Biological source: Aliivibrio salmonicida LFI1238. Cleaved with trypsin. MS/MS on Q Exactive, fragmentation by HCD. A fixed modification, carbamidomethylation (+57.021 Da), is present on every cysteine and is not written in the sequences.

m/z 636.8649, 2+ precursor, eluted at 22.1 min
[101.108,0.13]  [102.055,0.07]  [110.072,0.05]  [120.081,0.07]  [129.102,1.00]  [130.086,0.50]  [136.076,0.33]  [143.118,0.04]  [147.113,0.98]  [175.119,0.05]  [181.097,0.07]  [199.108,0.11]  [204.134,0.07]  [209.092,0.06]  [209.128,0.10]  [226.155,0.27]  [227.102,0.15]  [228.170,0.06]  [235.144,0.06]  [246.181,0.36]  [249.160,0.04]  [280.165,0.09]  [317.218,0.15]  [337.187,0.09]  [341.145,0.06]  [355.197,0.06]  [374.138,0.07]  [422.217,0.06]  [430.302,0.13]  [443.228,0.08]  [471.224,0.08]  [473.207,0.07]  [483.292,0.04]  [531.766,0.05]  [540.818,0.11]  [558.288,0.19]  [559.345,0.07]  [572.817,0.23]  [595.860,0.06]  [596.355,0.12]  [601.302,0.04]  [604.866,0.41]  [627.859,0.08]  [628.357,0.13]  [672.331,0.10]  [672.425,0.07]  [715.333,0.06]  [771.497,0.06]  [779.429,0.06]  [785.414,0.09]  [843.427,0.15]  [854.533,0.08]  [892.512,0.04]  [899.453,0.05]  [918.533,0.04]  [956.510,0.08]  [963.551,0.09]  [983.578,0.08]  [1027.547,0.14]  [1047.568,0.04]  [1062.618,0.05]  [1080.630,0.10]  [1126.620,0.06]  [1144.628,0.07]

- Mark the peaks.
  147.113 is y1+ +K | 246.181 is y2+ +V | 317.218 is y3+ +A | 430.302 is y4+ +L | 559.345 is y5+ +E | 672.425 is y6+ +I | 771.497 is y7+ +V | 918.533 is y8+ +M[Oxidation] | 1047.568 is y9+ +E | 1144.628 is y10+ +P | 572.817 is y10++ | 226.155 is b2+ +KP | 355.197 is b3+ +E | 601.302 is b5+ +M[Oxidation]V | 843.427 is b7+ +IE | 422.217 is b7++ | 956.510 is b8+ +L | 1027.547 is b9+ +A | 1126.620 is b10+ +V | 129.102 is y1-H2O+ | 130.086 is y1-NH3+ | 228.170 is y2-H2O+ | 854.533 is y8-CH4SO+ | 983.578 is y9-CH4SO+ | 1080.630 is y10-CH4SO+ | 540.818 is y10-CH4SO++ | 209.128 is b2-NH3+ | 337.187 is b3-H2O+ | 779.429 is b7-CH4SO+ | 892.512 is b8-CH4SO+ | 963.551 is b9-CH4SO+ | 1062.618 is b10-CH4SO+ | 101.108 is a1+ | 604.866 is precursor-CH4SO++ | 627.859 is precursor-H2O++ | 628.357 is precursor-NH3++ | 199.108 is int. PE-CO | 209.092 is int. PE-H2O | 227.102 is int. PE | 374.138 is int. PEM[Oxidation] | 473.207 is int. PEM[Oxidation]V | 715.333 is int. PEM[Oxidation]VIE | 102.055 is imm(E)

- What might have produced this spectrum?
  KPEM[Oxidation]VIELAVK, almost certain

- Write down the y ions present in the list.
  y1, y2, y3, y4, y5, y6, y7, y8, y9 and y10.

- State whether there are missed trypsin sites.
  Count: 0.

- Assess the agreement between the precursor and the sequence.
  Calculated m/z: 636.8652; error: -0.5 ppm.